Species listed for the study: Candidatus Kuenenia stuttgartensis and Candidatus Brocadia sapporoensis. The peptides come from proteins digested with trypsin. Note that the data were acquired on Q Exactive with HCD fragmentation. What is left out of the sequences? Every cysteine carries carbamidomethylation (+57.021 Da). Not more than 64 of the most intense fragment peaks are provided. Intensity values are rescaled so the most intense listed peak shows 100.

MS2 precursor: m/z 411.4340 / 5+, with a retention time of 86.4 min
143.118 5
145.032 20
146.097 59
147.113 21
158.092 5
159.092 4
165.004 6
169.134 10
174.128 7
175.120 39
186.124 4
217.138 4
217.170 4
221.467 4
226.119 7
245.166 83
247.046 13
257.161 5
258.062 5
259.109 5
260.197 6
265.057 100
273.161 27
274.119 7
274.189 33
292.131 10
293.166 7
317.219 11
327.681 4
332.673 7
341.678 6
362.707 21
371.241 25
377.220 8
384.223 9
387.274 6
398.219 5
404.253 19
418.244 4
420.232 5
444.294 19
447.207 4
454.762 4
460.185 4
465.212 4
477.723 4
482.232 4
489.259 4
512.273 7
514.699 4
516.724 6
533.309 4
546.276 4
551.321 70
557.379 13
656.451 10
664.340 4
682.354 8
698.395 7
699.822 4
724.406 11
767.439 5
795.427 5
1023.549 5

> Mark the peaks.
y1 175.120, y2 274.189, y3 387.274, y4 444.294, y5 557.379, y6 656.451, b4 482.232, b6 682.354, b6++ 341.678, b7 795.427, b7++ 398.219, b8++ 454.762, b9 1023.549, b9++ 512.273, y1-NH3 158.092, y2-NH3 257.161, b6-H2O 664.340, b6-H2O++ 332.673, a7 767.439

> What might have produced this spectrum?
GMHRVTILDMDKVLGLVR
P(correct): 99%